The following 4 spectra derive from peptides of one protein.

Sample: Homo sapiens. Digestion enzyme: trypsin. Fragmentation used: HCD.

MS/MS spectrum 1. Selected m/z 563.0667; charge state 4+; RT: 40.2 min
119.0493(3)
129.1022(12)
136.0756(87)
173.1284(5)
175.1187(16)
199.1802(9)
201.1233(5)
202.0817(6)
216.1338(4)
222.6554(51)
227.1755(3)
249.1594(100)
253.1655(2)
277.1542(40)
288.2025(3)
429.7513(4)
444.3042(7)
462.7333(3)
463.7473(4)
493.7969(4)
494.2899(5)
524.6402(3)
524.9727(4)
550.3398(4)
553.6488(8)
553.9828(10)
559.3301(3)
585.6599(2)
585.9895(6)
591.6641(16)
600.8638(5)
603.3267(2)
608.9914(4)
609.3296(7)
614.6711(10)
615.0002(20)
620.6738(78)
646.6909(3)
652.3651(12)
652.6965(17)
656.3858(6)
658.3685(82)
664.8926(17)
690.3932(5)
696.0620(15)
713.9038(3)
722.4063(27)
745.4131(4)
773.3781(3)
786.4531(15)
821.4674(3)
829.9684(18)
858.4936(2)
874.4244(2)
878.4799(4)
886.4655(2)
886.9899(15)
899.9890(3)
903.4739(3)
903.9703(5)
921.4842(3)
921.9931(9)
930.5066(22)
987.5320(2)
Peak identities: [(136.0756, "Y immonium"), (173.1284, "internal IS-CO"), (175.1187, "y1"), (199.1802, "internal LI-CO"), (201.1233, "internal IS"), (202.0817, "internal SN"), (216.1338, "internal SK"), (222.6554, "y3++"), (227.1755, "internal LI"), (249.1594, "a2"), (277.1542, "b2"), (429.7513, "y6++"), (444.3042, "y3"), (493.7969, "y7++"), (524.6402, "y12+++"), (524.9727, "y12+++ 13C"), (550.3398, "y8++"), (553.6488, "y13+++"), (553.9828, "y13+++ 13C"), (559.3301, "y4"), (591.6641, "y14+++"), (600.8638, "y9++"), (620.6738, "y15+++"), (656.3858, "y10-NH3++"), (658.3685, "y16+++"), (664.8926, "y10++"), (696.0620, "y17+++"), (722.4063, "y11++"), (745.4131, "y5"), (786.4531, "y12++"), (829.9684, "y13++"), (858.4936, "y6"), (878.4799, "y14-NH3++"), (886.9899, "y14++"), (903.4739, "b15++"), (903.9703, "b15++ 13C"), (921.9931, "y15-NH3++"), (930.5066, "y15++")]
Suggested sequence: YLISNSKDQTIKLWDIRR (confidence 99%)

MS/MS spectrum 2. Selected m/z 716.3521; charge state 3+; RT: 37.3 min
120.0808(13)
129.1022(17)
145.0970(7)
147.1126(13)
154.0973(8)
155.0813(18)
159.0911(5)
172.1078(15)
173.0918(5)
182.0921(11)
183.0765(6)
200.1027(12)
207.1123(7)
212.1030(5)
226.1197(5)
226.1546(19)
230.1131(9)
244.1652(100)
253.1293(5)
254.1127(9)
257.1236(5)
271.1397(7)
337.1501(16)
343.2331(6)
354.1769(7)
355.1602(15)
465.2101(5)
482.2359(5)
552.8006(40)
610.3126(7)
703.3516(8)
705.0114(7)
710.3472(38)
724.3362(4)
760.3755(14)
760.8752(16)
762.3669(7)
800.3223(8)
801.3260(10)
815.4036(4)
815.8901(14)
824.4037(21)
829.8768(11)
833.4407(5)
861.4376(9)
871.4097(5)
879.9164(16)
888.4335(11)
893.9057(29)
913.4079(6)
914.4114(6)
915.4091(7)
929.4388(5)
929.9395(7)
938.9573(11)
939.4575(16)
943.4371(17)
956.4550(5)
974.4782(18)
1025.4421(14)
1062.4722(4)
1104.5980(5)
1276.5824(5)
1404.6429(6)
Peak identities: [(129.1022, "y1-H2O"), (145.0970, "internal AT-CO"), (147.1126, "y1"), (155.0813, "internal AT-H2O"), (159.0911, "W immonium"), (172.1078, "a2"), (173.0918, "internal AT"), (182.0921, "b2-H2O"), (183.0765, "b2-NH3"), (200.1027, "b2"), (212.1030, "internal TQ-H2O"), (226.1546, "y2-H2O"), (230.1131, "internal TQ"), (244.1652, "y2"), (253.1293, "b3-H2O"), (254.1127, "b3-NH3"), (257.1236, "internal QQ"), (271.1397, "b3"), (343.2331, "y3"), (354.1769, "b4-H2O"), (355.1602, "b4-NH3"), (482.2359, "b5-H2O"), (552.8006, "y8++"), (610.3126, "y9++"), (703.3516, "y10++"), (710.3472, "prec-H2O+++"), (724.3362, "b7-H2O"), (760.3755, "y11++"), (760.8752, "y11++ 13C"), (815.4036, "y12-H2O++"), (815.8901, "y12-NH3++"), (824.4037, "y12++"), (829.8768, "b13-H2O++"), (879.9164, "y13-NH3++"), (888.4335, "y13++"), (893.9057, "b14-H2O++"), (938.9573, "y14++"), (939.4575, "y14++ 13C"), (943.4371, "b15-H2O++"), (974.4782, "y15++"), (1025.4421, "b9-H2O"), (1104.5980, "y8")]
Suggested sequence: QAATQQNWDYRWQQVPK (confidence 99%)

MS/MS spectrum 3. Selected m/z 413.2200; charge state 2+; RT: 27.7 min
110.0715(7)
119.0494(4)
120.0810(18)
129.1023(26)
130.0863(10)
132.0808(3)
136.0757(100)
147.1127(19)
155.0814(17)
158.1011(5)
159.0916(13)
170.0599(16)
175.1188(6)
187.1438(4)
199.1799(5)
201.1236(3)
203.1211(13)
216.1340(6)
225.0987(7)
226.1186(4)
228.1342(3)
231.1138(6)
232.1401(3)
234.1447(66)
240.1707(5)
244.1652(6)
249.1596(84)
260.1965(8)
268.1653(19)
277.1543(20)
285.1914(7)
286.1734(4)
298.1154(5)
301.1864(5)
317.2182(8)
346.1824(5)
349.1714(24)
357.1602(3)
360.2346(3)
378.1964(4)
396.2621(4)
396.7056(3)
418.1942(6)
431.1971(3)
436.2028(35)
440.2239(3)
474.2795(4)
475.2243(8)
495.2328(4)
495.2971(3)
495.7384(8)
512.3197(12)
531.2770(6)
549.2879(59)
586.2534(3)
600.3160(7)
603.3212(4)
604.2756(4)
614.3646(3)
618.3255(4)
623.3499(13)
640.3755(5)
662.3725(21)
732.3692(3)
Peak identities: [(129.1023, "y1-H2O"), (130.0863, "y1-NH3"), (136.0757, "Y immonium"), (147.1127, "y1"), (201.1236, "internal IS"), (216.1340, "y2-H2O"), (234.1447, "y2"), (249.1596, "a2"), (277.1543, "b2"), (349.1714, "y3"), (418.1942, "y4-H2O"), (436.2028, "y4"), (531.2770, "y5-H2O"), (549.2879, "y5"), (662.3725, "y6")]
Suggested sequence: YLISN(+0.98)SK (confidence 99%)

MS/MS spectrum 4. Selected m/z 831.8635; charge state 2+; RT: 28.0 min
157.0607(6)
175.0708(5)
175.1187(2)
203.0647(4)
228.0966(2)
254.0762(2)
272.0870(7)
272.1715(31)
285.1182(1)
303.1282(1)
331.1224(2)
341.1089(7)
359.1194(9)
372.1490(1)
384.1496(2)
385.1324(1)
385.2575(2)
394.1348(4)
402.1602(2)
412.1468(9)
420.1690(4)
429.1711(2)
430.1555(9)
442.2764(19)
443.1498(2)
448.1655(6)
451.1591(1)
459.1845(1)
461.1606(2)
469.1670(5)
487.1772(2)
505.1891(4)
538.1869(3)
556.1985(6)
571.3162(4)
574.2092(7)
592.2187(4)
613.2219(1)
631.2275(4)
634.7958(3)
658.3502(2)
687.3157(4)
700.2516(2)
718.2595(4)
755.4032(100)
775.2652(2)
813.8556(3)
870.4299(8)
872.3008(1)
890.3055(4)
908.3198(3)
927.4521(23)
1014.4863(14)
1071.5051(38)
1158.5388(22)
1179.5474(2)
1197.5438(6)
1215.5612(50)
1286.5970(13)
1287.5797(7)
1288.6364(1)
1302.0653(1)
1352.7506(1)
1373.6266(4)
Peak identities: [(175.0708, "a2"), (175.1187, "y1"), (203.0647, "b2"), (272.0870, "b3-H2O"), (272.1715, "y2"), (303.1282, "internal SSAG"), (359.1194, "b4-H2O"), (385.2575, "y3"), (420.1690, "a5"), (430.1555, "b5-H2O"), (442.2764, "y4"), (448.1655, "b5"), (487.1772, "b6-H2O"), (505.1891, "b6"), (571.3162, "y5"), (574.2092, "b7-H2O"), (592.2187, "b7"), (631.2275, "b8-H2O"), (634.7958, "y14-H2O++"), (658.3502, "y6"), (687.3157, "y15++"), (718.2595, "b9-H2O"), (755.4032, "y7"), (870.4299, "y8"), (890.3055, "b11-H2O"), (908.3198, "b11"), (927.4521, "y9"), (1014.4863, "y10"), (1071.5051, "y11"), (1158.5388, "y12"), (1197.5438, "y13-H2O"), (1215.5612, "y13"), (1286.5970, "y14"), (1373.6266, "y15")]
Suggested sequence: N(+0.98)SSSAGSGSGDPSEGLPR (confidence 99%)

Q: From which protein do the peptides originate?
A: DDB1- and CUL4-associated factor 11 (DCAF11, Q8TEB1).

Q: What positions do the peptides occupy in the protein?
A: NSSSAGSGSGDPSEGLPR (5-22), YLISNSK (369-375), YLISNSKDQTIKLWDIRR (369-386), QAATQQNWDYRWQQVPK (398-414).

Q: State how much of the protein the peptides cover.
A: 10% coverage, from 53 of 546 residues.